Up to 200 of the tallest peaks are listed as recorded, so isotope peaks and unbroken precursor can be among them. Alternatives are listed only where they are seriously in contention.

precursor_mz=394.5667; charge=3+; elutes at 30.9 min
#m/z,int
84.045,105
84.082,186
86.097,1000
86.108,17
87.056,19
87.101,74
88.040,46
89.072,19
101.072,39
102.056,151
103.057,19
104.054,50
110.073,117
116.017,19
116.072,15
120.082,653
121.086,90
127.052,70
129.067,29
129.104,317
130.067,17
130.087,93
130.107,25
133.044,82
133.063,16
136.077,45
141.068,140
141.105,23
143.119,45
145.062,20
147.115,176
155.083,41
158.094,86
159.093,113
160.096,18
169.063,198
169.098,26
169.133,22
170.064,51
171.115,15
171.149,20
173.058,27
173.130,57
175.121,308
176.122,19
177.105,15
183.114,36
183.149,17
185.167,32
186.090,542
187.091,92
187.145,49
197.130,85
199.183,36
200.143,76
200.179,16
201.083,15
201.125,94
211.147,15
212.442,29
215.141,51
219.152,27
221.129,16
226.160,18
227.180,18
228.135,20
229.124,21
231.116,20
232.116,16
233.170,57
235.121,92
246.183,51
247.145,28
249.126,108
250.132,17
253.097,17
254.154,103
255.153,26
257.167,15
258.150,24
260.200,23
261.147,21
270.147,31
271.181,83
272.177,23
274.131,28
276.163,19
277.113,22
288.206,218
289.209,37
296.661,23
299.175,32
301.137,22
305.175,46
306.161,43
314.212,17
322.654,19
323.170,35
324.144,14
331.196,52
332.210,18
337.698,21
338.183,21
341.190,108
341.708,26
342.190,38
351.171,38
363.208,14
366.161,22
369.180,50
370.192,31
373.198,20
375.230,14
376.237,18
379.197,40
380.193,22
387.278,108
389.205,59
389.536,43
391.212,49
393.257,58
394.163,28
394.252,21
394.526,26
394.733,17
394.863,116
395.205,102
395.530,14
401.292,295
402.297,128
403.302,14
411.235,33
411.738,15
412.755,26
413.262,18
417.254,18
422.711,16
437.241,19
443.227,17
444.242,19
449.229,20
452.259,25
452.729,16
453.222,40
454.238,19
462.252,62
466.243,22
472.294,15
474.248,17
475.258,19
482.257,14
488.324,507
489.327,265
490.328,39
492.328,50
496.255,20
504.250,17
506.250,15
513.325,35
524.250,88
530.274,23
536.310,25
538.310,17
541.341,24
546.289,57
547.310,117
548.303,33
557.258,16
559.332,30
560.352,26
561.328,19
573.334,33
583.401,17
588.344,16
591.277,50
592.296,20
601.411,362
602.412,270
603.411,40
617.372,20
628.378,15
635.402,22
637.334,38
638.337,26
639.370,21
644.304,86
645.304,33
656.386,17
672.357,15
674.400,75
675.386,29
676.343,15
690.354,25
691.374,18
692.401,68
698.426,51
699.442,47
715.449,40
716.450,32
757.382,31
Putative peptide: HPGVAEVVFVK
Assignment confidence: high, 90%
Modified residues: none
Monoisotopic mass: 1180.6604 Da
Error: +15.1 ppm
Explained intensity: 19%
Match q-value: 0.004
Protein's organism: Homo sapiens
Peptide ends: one end was not made by the enzyme
Residues whose order the peaks leave open: H1-P2, G3-V4, E6-V7
What each peak is: 120.082 (imm. F); 129.104 (y1-H2O+); 84.082 (imm. K-NH3); 147.115 (y1+); 102.056 (imm. E); 110.073 (imm. H); 84.045 (imm. E-H2O); 130.087 (y1-NH3+); 235.121 (b2+); 121.086 (imm. F isotope); 197.130 (y3++); 462.252 (b5+); 246.183 (y2+); 492.328 (y4+); 391.212 (b4+); 274.131 (b3-H2O+); 690.354 (b7+); 130.107 (y1-H2O+ isotope); 373.198 (b4-H2O+); 444.242 (b5-H2O+); 672.357 (b7-H2O+)

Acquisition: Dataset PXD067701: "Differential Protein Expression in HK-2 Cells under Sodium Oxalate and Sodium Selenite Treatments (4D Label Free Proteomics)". The sample was prepared from Homo sapiens. Conditions of this sample: strain: HK-2; material: cells. enzyme=trypsin. Instrument: Q Exactive, HCD.